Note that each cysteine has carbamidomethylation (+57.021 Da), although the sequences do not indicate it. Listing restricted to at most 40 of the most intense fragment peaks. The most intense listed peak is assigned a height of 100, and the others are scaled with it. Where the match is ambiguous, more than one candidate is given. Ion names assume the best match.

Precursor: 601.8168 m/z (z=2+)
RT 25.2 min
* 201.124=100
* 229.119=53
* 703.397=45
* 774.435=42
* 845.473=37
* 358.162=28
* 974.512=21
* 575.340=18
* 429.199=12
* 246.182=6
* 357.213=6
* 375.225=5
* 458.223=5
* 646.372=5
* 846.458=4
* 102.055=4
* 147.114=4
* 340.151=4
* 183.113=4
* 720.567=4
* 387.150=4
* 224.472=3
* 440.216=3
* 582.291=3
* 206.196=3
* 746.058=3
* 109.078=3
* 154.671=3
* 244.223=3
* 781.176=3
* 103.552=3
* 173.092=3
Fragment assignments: 147.114 -> y1 +K, 246.182 -> y2 +V, 375.225 -> y3 +E, 575.340 -> y5 +TV, 646.372 -> y6 +A, 703.397 -> y7 +G, 774.435 -> y8 +A, 845.473 -> y9 +A, 974.512 -> y10 +E, 229.119 -> b2 +DL, 358.162 -> b3 +E, 429.199 -> b4 +A, 357.213 -> y3-H2O, 340.151 -> b3-H2O, 201.124 -> a2, 173.092 -> internal AT, 102.055 -> immonium E
Candidate: DLEAAGATVEVK
Certainty: 0.99
Could also be: none
Modifications: none
Molecular formula: C51H87N13O20
Calculated monoisotopic mass: 1201.6190 Da
Share of listed intensity explained: 88%
Cleavages seen: 9 of 11
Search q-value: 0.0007
Observed mass: 1201.619 Da

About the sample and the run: Proteins were digested with trypsin. The spectra come from Q Exactive, and fragmentation was by HCD.